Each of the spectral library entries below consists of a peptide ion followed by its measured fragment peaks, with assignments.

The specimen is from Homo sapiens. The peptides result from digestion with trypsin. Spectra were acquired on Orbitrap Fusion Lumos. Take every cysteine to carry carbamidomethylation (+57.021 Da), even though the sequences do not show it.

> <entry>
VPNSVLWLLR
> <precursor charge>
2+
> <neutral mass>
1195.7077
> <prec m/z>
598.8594
M/Z	Height (%)	label
120.081	9
136.075	18
169.133	44	a_2
175.119	18	y_1
183.148	6
197.128	26	b_2
212.103	32	int(PN)
280.165	19
281.126	7	int(PNS-H2O)
288.202	7	y_2
298.175	12
299.134	14	int(PNS)
353.182	11
380.193	14	b_4-H2O
381.179	8	b_4-NH3
398.205	13	b_4
401.284	16	y_3
411.259	7
450.247	13
524.276	8
540.322	17	y_9-H2O++
540.814	14	y_9-NH3++
549.325	70	y_9++
564.060	7
572.796	11
587.367	49	y_4
634.208	7
646.366	77
697.361	9	int(PNSVLW)
700.449	78	y_5
799.515	27	y_6
846.481	8
886.549	67	y_7
933.517	8
934.462	16
935.452	6
1000.591	100	y_8
1011.563	8
1047.533	29
1097.648	27	y_9
Reliability: 99%